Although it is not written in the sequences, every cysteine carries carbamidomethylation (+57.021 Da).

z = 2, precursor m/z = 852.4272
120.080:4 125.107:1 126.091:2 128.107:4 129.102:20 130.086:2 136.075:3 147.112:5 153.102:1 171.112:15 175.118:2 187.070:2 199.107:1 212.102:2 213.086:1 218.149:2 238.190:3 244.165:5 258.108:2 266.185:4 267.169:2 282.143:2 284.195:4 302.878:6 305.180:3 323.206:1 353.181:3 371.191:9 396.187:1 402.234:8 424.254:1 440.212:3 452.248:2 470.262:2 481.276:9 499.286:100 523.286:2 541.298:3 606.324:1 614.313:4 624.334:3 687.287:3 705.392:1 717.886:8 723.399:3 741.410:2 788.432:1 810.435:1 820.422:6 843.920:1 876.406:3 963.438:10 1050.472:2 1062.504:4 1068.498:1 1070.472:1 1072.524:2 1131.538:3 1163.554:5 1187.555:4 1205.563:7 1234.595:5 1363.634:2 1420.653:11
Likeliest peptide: [Acetyl]-LKGEATVSFDDPPSAK
Certainty: 0.80
Other candidates: LK[Acetyl]GEATVSFDDPPSAK, 0.20
The peaks do not settle the modification site.
Peaks accounted for for the first candidate:
120.080 4 immonium F
125.107 1 ?
126.091 2 ?
128.107 4 a1
129.102 20 y1-H2O
130.086 2 y1-NH3
136.075 3 ?
147.112 5 y1
153.102 1 ?
171.112 15 ?
175.118 2 ?
187.070 2 GE internal
199.107 1 ?
212.102 2 ?
213.086 1 DP internal
218.149 2 y2
238.190 3 ?
244.165 5 ?
258.108 2 GEA internal
266.185 4 b2-H2O
267.169 2 b2-NH3
282.143 2 PPS internal
284.195 4 b2
302.878 6 ?
305.180 3 y3
323.206 1 b3-H2O
353.181 3 PPSA internal
371.191 9 ?
396.187 1 ?
402.234 8 y4
424.254 1 ?
440.212 3 ?
452.248 2 b4-H2O
470.262 2 b4
481.276 9 y5-H2O
499.286 100 y5
523.286 2 b5-H2O
541.298 3 b5
606.324 1 ?
614.313 4 y6
624.334 3 b6-H2O
687.287 3 ?
705.392 1 ?
717.886 8 ?
723.399 3 b7-H2O
741.410 2 b7
788.432 1 ?
810.435 1 b8-H2O
820.422 6 ?
843.920 1 ?
876.406 3 y8
963.438 10 y9
1050.472 2 ?
1062.504 4 y10
1068.498 1 ?
1070.472 1 ?
1072.524 2 b10-H2O
1131.538 3 ?
1163.554 5 y11
1187.555 4 b11-H2O
1205.563 7 b11
1234.595 5 y12
1363.634 2 y13
1420.653 11 y14

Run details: Taxon: Mus musculus. Conditions of this sample: treatment: anti-DBT antibody pull-down. Digestion protease: trypsin. These are HCD spectra acquired on Q Exactive.